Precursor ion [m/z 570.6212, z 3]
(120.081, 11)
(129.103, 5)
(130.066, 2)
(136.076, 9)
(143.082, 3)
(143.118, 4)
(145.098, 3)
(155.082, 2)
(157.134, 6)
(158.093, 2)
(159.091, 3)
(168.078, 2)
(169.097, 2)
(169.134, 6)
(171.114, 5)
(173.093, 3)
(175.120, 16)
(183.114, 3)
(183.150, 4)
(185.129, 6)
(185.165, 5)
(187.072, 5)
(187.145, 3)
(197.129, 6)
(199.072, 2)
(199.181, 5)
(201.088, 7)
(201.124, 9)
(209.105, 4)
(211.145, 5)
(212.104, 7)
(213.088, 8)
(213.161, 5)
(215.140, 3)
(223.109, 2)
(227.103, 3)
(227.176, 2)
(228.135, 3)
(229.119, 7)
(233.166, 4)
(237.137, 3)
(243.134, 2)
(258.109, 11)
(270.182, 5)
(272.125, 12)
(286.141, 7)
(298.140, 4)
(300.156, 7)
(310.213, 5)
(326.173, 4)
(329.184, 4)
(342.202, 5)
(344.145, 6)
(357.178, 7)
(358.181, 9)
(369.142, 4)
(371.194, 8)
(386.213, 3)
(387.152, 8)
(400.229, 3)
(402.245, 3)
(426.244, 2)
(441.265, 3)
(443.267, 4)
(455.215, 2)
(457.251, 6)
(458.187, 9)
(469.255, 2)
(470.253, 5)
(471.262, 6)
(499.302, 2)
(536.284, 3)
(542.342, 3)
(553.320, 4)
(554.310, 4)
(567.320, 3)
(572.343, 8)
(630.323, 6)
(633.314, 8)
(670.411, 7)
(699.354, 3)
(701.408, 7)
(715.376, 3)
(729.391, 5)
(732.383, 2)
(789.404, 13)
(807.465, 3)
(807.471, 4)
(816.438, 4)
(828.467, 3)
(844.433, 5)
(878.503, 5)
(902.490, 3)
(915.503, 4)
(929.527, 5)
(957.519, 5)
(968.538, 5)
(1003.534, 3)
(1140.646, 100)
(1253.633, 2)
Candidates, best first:
1. LDDISYTLGVYTGHR, 99%
Modified residues: none
Molecular formula: C76H116N20O25
Calculated monoisotopic mass: 1708.8420 Da
Precursor mass error: -0.2 ppm
Protein's organism: Streptomyces rimosus
Annotated peaks: y1+ = 175.120; y7+ = 789.404; y6-NH3++ = 358.181; imm Y = 136.076; a2+ = 201.124; y5+ = 633.314; b2+ = 229.119; b3+ = 344.145; y4+ = 470.253; y8+ = 902.490; y9+ = 1003.534; y1-NH3+ = 158.093; y11+ = 1253.633; y6+ = 732.383

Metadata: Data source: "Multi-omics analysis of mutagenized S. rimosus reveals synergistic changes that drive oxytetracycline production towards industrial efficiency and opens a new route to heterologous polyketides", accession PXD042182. In terms of species, the sample is from Streptomyces rimosus subsp. rimosus. The sample: material: cells. Digestion protease: trypsin. Instrument of acquisition: Q Exactive HF. Charge deconvolution was applied to those fragments whose charge was readable.